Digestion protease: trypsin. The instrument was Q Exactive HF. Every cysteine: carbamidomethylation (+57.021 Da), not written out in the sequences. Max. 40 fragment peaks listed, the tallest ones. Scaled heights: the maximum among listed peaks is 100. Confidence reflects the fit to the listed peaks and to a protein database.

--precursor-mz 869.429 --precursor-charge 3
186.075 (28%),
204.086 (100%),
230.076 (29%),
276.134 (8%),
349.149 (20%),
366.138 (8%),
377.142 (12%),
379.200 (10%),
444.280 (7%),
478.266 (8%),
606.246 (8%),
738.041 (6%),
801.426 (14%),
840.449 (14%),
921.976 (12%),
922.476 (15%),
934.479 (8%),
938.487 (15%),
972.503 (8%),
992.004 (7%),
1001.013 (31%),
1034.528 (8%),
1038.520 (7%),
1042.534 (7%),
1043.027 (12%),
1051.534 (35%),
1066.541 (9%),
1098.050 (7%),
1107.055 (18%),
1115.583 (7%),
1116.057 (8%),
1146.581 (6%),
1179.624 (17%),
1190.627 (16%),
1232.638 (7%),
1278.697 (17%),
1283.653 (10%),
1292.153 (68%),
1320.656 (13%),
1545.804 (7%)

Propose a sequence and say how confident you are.
- DGGFQTGTYSNTVVLQHHSVVMTK 99%

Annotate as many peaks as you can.
379.200 -> y3 +MTK, 478.266 -> y4 +V, 801.426 -> y7 +HSV, 938.487 -> y8 +H, 1066.541 -> y9 +Q, 1179.624 -> y10 +L, 1278.697 -> y11 +V, 840.449 -> y15++, 921.976 -> y16++ +Y, 972.503 -> y17++ +T, 1001.013 -> y18++ +G, 1051.534 -> y19++ +T, 230.076 -> b3 +DGG, 377.142 -> b4 +F, 606.246 -> b6 +QT, 992.004 -> y18-H2O++, 1042.534 -> y19-H2O++, 1043.027 -> y19-NH3++, 1107.055 -> y20-NH3++, 349.149 -> a4, 276.134 -> internal FQ, 922.476 -> y16++ M+1